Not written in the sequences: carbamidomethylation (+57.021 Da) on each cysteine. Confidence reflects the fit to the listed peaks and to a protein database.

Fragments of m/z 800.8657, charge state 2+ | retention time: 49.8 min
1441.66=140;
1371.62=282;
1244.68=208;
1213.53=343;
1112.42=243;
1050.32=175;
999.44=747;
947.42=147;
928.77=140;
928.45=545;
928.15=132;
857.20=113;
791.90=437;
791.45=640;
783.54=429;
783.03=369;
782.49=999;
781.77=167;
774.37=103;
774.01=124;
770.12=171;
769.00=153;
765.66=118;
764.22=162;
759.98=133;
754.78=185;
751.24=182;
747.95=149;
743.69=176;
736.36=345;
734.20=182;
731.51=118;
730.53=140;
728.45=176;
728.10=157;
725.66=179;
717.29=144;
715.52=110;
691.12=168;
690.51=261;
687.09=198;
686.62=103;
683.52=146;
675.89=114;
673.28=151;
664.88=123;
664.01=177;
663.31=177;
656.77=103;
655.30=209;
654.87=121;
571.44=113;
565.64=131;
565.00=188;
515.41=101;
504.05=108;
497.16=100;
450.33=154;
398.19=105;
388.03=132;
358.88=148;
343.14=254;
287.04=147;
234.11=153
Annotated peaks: 234.11 y2 +SK, 450.33 y4 +TD, 565.00 y5 +D, 728.45 y6 +Y, 857.20 y7 +E, 928.45 y8 +A, 999.44 y9 +A, 1112.42 y10 +L, 1213.53 y11 +T, 1371.62 y13 +GT, 686.62 y13^2, 287.04 b3 +TQG, 388.03 b4 +T, 673.28 b7 +TLA, 655.30 b7-H2O, 791.45 p-H2O^2
Proposed peptides:
* TQGTTLAAEYDTDSK (99%)
Molecular formula: C66H105N17O29
Calculated monoisotopic mass: 1599.7264 Da
Intensity explained: 32%
Bond coverage: 11 of 14
Protein match: Uncharacterized protein (AB1Y20_008974, A0AB34K2I1)
Neutral mass: 1599.717 Da
Order not shown by the fragments: T1-Q2, T12-D13, S14-K15

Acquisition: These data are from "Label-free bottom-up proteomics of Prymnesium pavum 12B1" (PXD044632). Taxonomy: Prymnesium parvum. Sample conditions: strain: 12B1; material: lyophilized cell pellet; extract: tryptic peptides (urea/SDS lysate). Digestion enzyme: trypsin. Spectra were recorded on Orbitrap Fusion using CID fragmentation. Fragments were measured at unit resolution, so match them within 0.5 m/z.